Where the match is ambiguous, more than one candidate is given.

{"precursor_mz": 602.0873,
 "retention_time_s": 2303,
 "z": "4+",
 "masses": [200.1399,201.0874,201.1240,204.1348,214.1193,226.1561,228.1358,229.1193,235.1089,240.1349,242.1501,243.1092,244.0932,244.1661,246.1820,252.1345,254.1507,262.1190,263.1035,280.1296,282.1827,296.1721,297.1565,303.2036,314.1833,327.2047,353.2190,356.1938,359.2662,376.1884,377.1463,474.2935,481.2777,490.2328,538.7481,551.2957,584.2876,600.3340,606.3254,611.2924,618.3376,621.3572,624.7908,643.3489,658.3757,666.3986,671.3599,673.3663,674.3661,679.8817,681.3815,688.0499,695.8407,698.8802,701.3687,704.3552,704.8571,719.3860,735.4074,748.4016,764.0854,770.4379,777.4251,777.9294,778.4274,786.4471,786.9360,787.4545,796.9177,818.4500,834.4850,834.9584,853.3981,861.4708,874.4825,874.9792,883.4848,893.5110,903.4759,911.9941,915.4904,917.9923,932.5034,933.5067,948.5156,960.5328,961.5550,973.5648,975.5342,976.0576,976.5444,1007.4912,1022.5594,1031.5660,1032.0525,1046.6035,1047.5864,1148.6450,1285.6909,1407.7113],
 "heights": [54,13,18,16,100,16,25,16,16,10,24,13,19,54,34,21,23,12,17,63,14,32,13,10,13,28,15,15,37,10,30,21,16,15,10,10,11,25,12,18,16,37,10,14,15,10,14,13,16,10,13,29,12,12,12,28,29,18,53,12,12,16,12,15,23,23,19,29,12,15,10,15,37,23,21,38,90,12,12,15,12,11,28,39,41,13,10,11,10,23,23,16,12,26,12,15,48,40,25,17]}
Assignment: VNIQK(+57.02)PGVVQHTVNVNFDLVK 0.75; or something else 0.25
Peaks accounted for: 214.1193 b2, 246.1820 y2, 254.1507 PGV internal, 327.2047 b3, 353.2190 PGVV internal, 356.1938 NIQ internal, 359.2662 y3, 376.1884 FDL internal, 377.1463 NFD internal, 474.2935 y4, 481.2777 PGVVQ internal, 490.2328 NFDL internal, 618.3376 PGVVQH internal, 621.3572 y5, 643.3489 y11²⁺, 671.3599 b12-NH3²⁺, 679.8817 b12²⁺, 735.4074 y6, 748.4016 y13-NH3²⁺, 777.4251 b7-NH3, 777.9294 b14-NH3²⁺, 778.4274 b14-NH3²⁺ 13C, 786.4471 b14²⁺, 834.4850 y7, 834.9584 y15²⁺, 874.4825 y16-H2O²⁺, 874.9792 y16-NH3²⁺, 883.4848 y16²⁺, 893.5110 b8, 948.5156 y8, 976.0576 y17²⁺, 1031.5660 y18-NH3²⁺, 1047.5864 y9, 1148.6450 y10, 1285.6909 y11

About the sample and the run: The sample was prepared from Galleria mellonella. Conditions of this sample: material: saliva; time: larva; medium: beeswax. For digestion, trypsin was used. Acquired on Q Exactive HF.